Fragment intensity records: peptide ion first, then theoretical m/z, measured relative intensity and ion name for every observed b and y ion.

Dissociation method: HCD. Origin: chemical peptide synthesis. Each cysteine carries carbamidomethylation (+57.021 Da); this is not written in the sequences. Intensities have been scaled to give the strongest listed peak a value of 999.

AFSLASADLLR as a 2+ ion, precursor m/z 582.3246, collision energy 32
```text
175.119   93 [y1]
219.113   354 [b2]
288.203   29 [y2]
294.179   3 [y5++]
306.145   277 [b3]
337.695   3 [y6++]
401.287   195 [y3]
419.229   32 [b4]
429.756   4 [y8++]
490.266   14 [b5]
516.314   95 [y4]
546.806   2 [y10++]
577.298   2 [b6]
587.351   172 [y5]
674.383   733 [y6]
745.420   999 [y7]
858.504   240 [y8]
945.536   645 [y9]
1092.605   8 [y10]
```

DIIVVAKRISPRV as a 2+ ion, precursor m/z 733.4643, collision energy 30
```text
118.086   37 [y1]
229.118   562 [b2]
342.202   509 [b3]
371.240   123 [y3]
441.271   247 [b4]
458.272   79 [y4]
463.798   99 [y8++]
513.333   57 [y9++]
540.339   53 [b5]
571.356   161 [y5]
619.409   97 [y11++]
674.925   742 [b12++]
675.951   999 [y12++]
895.572   50 [b8]
1025.658   58 [y9]
1095.688   68 [b10]
```

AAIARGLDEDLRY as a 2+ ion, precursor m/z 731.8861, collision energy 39
```text
143.081   80 [b2]
182.081   37 [y1]
256.166   209 [b3]
327.203   51 [b4]
327.208   51 [b7++]
338.182   61 [y2]
384.722   3 [b8++]
451.266   999 [y3]
483.304   111 [b5]
506.757   3 [b10++]
540.325   22 [b6]
566.293   35 [y4]
568.788   6 [y9++]
604.307   6 [y10++]
641.349   32 [b12++]
653.409   28 [b7]
660.849   5 [y11++]
695.336   94 [y5]
768.436   326 [b8]
810.363   29 [y6]
897.479   70 [b9]
923.447   16 [y7]
980.468   95 [y8]
1012.506   536 [b10]
1125.590   18 [b11]
```

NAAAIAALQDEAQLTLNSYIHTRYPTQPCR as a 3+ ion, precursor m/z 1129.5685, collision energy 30
```text
175.119   60 [y1]
186.087   312 [b2]
257.124   542 [b3]
328.162   999 [b4]
441.246   292 [b5]
512.283   174 [b6]
583.320   151 [b7]
658.320   60 [y10++]
696.404   77 [b8]
953.473   79 [y15++]
1003.997   99 [y16++]
1060.539   127 [y17++]
1068.532   60 [b11]
1160.087   77 [y19++]
1224.608   155 [y20++]
1282.122   193 [y21++]
1346.151   157 [y22++]
1402.693   240 [y23++]
1438.211   289 [y24++]
1473.730   207 [y25++]
```

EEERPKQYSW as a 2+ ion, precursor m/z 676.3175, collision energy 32
```text
205.097   671 [y1]
259.092   132 [b2]
292.129   999 [y2]
449.225   143 [b7++]
455.193   111 [y3]
482.754   53 [y7++]
530.757   207 [b8++]
544.236   428 [b4]
547.275   279 [y8++]
574.273   290 [b9++]
611.796   71 [y9++]
641.289   58 [b5]
711.346   26 [y5]
769.384   515 [b6]
808.399   151 [y6]
897.442   652 [b7]
964.500   72 [y7]
1060.506   463 [b8]
1093.542   122 [y8]
1147.538   179 [b9]
```

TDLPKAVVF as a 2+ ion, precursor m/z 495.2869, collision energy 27
```text
166.086   999 [y1]
217.082   436 [b2]
265.155   208 [y2]
330.166   114 [b3]
330.708   23 [y6++]
363.213   34 [b7++]
387.250   29 [y7++]
412.747   57 [b8++]
555.314   22 [b5]
563.355   37 [y5]
626.351   126 [b6]
660.408   583 [y6]
725.419   834 [b7]
773.492   228 [y7]
824.488   524 [b8]
888.519   33 [y8]
```

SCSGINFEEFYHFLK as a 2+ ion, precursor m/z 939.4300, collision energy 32
```text
147.113   322 [y1]
248.070   903 [b2]
260.197   272 [y2]
335.102   223 [b3]
392.123   675 [b4]
407.265   412 [y3]
505.208   236 [b5]
544.324   696 [y4]
619.250   123 [b6]
707.388   320 [y5]
766.319   87 [b7]
854.456   231 [y6]
983.499   312 [y7]
1112.541   577 [y8]
1259.609   455 [y9]
1373.652   999 [y10]
1486.737   139 [y11]
1543.758   254 [y12]
1630.790   246 [y13]
```

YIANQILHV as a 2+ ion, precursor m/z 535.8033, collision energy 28
```text
118.086   29 [y1]
255.145   185 [y2]
277.155   277 [b2]
348.192   32 [b3]
362.211   23 [y6++]
368.229   117 [y3]
454.272   16 [y8++]
481.313   59 [y4]
590.293   15 [b5]
609.372   36 [y5]
723.415   161 [y6]
794.452   999 [y7]
907.536   83 [y8]
```

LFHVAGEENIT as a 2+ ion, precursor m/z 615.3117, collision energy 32
```text
120.066   171 [y1]
233.150   106 [y2]
261.160   12 [b2]
347.193   7 [y3]
377.698   45 [b7++]
398.219   454 [b3]
442.219   106 [b8++]
476.235   56 [y4]
485.235   25 [y9++]
497.287   366 [b4]
499.241   198 [b9++]
555.783   44 [b10++]
568.324   287 [b5]
625.346   110 [b6]
754.388   300 [b7]
832.405   2 [y8]
883.431   376 [b8]
969.464   114 [y9]
997.474   999 [b9]
1110.558   42 [b10]
```

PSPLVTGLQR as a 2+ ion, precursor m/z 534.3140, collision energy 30
```text
175.119   32 [y1]
185.092   209 [b2]
282.145   10 [b3]
303.178   13 [y2]
393.745   5 [y7++]
395.229   52 [b4]
416.262   11 [y3]
442.272   999 [y8++]
473.283   92 [y4]
485.788   106 [y9++]
494.297   34 [b5]
574.331   296 [y5]
595.345   10 [b6]
673.399   280 [y6]
786.483   91 [y7]
883.536   307 [y8]
970.568   66 [y9]
```

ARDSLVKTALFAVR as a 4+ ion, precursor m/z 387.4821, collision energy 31
```text
173.116   39 [y3++]
175.119   424 [y1]
228.146   16 [b2]
246.650   74 [y4++]
274.187   378 [y2]
343.172   26 [b3]
345.224   999 [y3]
385.730   30 [b7++]
430.204   58 [b4]
436.253   88 [b8++]
453.282   27 [y8++]
471.772   238 [b9++]
492.293   450 [y4]
528.314   70 [b10++]
543.289   154 [b5]
605.377   29 [y5]
642.357   404 [b6]
660.388   101 [y12++]
676.414   35 [y6]
770.452   163 [b7]
777.462   32 [y7]
942.537   19 [b9]
```

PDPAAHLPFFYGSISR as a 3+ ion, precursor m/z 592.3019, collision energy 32
```text
175.119   71 [y1]
213.087   630 [b2]
231.637   3 [y4++]
262.151   59 [y2]
295.140   517 [b6++]
310.140   23 [b3]
341.680   37 [y6++]
351.682   135 [b7++]
375.235   49 [y3]
381.177   47 [b4]
400.208   65 [b8++]
415.214   8 [y7++]
452.214   210 [b5]
473.743   66 [b9++]
488.748   4 [y8++]
519.289   708 [y5]
537.274   232 [y9++]
547.277   18 [b10++]
589.273   364 [b6]
593.816   22 [y10++]
662.346   38 [y11++]
682.352   532 [y6]
697.864   21 [y12++]
702.357   202 [b7]
733.383   22 [y13++]
781.909   227 [y14++]
829.420   439 [y7]
839.423   38 [y15++]
946.478   48 [b9]
976.489   187 [y8]
1073.542   999 [y9]
1093.547   33 [b10]
1186.625   113 [y10]
1323.684   24 [y11]
1394.722   8 [y12]
1465.759   3 [y13]
```